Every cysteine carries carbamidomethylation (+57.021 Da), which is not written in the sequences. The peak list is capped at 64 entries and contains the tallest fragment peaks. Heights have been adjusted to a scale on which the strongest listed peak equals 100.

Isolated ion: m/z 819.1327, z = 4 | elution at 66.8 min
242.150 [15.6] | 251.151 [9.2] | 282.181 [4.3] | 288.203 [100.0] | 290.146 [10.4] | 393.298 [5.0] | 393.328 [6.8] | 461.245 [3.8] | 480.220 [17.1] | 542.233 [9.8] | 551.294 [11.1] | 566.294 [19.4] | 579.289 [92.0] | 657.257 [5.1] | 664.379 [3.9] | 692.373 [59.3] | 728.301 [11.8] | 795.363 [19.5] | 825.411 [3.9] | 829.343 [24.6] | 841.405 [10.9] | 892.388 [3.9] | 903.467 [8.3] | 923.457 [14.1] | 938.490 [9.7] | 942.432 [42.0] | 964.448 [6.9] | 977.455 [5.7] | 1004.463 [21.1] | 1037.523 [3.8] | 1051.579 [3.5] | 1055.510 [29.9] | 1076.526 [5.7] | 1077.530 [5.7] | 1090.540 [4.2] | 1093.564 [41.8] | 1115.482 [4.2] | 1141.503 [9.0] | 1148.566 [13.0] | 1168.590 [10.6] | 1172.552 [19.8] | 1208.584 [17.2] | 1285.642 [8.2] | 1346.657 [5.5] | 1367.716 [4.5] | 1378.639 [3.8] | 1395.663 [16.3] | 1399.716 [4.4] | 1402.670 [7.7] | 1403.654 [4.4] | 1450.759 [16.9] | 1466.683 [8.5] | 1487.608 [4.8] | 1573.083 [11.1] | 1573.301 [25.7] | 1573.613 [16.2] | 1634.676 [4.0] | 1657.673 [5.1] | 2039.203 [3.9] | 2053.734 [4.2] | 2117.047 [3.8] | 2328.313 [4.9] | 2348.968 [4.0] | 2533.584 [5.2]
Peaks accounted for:
int LQ	242.150
b_2	251.151
y_2	288.203
b_5^2	290.146
b_8^2	461.245
b_4	480.220
a_5	551.294
y_4	566.294
b_5	579.289
a_6	664.379
b_6	692.373
y_6	795.363
b_8-H2O	903.467
y_7	923.457
y_9	1093.564
y_19^2	1141.503
b_11-H2O	1148.566
y_10	1208.584
y_12	1402.670
Candidate: HLDNVLQTASSWFDEQGHDGLKNDYDIR
Certainty: 90%
Molecular formula: C142H209N41O49
Matched intensity: 53%
Measured neutral mass: 3272.502 Da
Further peaks fit a co-eluting peptide: IPSNSDVQYPALLILTADHDDR/3 at m/z 818.42, with y_4 542.233, y_5 657.257, y_6 728.301, y_7 829.343, b_8 841.405, y_8 942.432, b_9 1004.463, y_9 1055.510, y_10 1168.590, b_11 1172.552, b_12 1285.642

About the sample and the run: The biological material was derived from Schistosoma mansoni. Conditions of this sample: material: esophageal fragment; time: adult, 45 days after mouse infection. Cleaved with trypsin.